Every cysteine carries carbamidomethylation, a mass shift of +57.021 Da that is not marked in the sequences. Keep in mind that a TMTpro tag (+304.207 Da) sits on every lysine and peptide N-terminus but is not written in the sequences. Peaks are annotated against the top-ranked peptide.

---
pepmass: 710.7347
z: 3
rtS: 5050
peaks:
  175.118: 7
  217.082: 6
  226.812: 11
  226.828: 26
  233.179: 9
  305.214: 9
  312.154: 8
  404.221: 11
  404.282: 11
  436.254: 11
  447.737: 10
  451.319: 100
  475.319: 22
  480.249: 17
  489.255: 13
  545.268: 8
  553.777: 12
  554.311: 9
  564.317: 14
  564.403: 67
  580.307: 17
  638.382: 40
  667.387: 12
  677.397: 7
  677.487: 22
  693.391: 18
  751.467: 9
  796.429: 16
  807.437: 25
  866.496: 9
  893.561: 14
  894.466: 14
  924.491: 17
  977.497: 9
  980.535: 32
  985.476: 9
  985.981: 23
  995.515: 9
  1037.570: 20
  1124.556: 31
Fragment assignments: y1 = 175.118, cleaved tag = 305.214, b1 = 404.282, b2 = 475.319, b3 = 638.382, y5 = 667.387, b4 = 751.467, y6 = 796.429, b5 = 866.496, y7 = 924.491, b7 = 980.535, y8 = 1037.570
Proposed peptides: {"VAYIDGGILQEIHIER": 0.99}
Chemical formula: C90[13C]7H157N23[15N]2O28
Calculated monoisotopic mass: 2129.1805 Da
Matched intensity: 28%
Stretches of unproven order: I12-E15
Probable co-eluting peptide: M[Oxidation]QLNSTEISELIK (3+), giving y1 = 451.319, y2 = 564.403, b2 = 580.307, y3 = 677.487, b3 = 693.391, b4 = 807.437, y5 = 893.561, b5 = 894.466, b6 = 995.515, b7 = 1124.556

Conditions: The sample was digested using trypsin. Spectra from Orbitrap Fusion Lumos.